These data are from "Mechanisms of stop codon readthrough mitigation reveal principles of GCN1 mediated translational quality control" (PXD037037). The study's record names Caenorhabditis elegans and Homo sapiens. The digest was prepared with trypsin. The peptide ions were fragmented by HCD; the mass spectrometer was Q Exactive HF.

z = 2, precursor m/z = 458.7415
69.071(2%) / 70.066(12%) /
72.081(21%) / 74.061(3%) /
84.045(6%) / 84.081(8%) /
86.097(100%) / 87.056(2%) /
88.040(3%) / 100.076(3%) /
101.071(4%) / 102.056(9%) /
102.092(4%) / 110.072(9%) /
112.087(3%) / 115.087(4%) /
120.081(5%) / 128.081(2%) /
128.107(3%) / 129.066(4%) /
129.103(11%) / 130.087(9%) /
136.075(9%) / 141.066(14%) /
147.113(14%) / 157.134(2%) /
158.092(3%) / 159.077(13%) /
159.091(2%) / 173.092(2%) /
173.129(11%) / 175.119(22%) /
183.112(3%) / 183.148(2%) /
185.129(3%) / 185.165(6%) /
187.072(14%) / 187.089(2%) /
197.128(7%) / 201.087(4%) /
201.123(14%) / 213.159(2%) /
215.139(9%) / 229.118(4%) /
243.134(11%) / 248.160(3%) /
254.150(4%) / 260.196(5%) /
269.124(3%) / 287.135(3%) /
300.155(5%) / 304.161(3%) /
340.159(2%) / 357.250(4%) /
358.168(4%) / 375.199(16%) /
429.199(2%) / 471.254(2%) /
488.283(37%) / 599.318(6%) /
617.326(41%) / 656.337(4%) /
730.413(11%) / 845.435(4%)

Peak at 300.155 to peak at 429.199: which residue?
A residue mass of 129.043, that of glutamate (E), matches the observed gap of 129.044.

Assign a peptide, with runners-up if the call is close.
ADIELAER [almost certain, 99%]

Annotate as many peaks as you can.
Imm-E-H2O at 84.05 | Imm-L/I at 86.10 | Imm-D at 88.04 | Imm-E at 102.06 | Imm-R-NH3 at 112.09 | int LA-CO at 157.13 | y(1)-NH3 at 158.09 | a(2) at 159.08 | int AE-CO at 173.09 | y(1) at 175.12 | int LA at 185.13 | b(2) at 187.07 | int AE at 201.09 | int DI-CO at 201.12 | int IE-CO at 215.14 | int DI at 229.12 | int IE at 243.13 | y(2)-NH3 at 287.14 | b(3) at 300.16 | y(2) at 304.16 | y(3)-NH3 at 358.17 | y(3) at 375.20 | b(4) at 429.20 | y(4)-NH3 at 471.25 | y(4) at 488.28 | y(5)-H2O at 599.32 | y(5) at 617.33 | y(6) at 730.41 | y(7) at 845.44

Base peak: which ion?
The m/z 86.097 peak is Imm-L/I, meaning the immonium ion of leucine or isoleucine.